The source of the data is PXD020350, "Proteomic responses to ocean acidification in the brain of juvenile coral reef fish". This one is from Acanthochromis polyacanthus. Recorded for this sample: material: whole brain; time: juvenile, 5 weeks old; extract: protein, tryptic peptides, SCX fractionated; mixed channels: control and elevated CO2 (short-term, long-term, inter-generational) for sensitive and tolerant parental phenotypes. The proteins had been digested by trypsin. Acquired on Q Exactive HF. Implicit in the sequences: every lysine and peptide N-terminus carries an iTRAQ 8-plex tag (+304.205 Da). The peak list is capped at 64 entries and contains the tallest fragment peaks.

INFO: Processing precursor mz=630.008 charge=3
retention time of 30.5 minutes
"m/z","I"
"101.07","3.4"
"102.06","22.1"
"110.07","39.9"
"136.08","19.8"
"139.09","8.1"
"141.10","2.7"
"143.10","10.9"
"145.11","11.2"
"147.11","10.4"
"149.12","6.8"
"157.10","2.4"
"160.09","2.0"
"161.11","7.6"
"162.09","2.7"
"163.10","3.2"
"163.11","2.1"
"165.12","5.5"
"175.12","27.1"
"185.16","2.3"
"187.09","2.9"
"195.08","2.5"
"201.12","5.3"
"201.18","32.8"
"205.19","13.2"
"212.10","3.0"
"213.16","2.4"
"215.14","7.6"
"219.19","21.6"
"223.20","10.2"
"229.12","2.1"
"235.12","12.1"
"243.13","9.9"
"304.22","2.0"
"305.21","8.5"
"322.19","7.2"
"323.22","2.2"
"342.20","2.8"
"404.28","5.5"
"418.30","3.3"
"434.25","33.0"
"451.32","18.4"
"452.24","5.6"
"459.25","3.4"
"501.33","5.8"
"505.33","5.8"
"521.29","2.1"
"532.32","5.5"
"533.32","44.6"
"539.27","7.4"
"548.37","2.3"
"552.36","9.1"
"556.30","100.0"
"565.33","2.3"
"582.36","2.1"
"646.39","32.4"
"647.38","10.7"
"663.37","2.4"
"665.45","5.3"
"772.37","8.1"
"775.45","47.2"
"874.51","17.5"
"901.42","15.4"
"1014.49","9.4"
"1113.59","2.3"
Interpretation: EVIEVLETDPHFR 99%
Mods: only the fixed ones; Elemental formula: C78[13C]7H134N21[15N]O26; Share of listed intensity explained: 59%; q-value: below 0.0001; Measured neutral mass: 1887.002 Da; Residues the ladder does not order: I3-E4, T8-D9
Peak annotations: y(4) 556.30, b(4) 775.45, b(2) 533.32, immonium H 110.07, b(1) 434.25, y(1) 175.12, immonium E 102.06, b(5) 874.51, y(7) 901.42, internal PH 235.12, internal IE 243.13, y(8) 1014.49, whole tag 305.21, y(6) 772.37, internal IE-28 215.14, y(4)-17 539.27, y(2) 322.19, a(2) 505.33, internal EV-28 201.12, y(3) 459.25, internal VIE 342.20, internal VI 213.16, y(9) 1113.59, internal VI-28 185.16, internal EV 229.12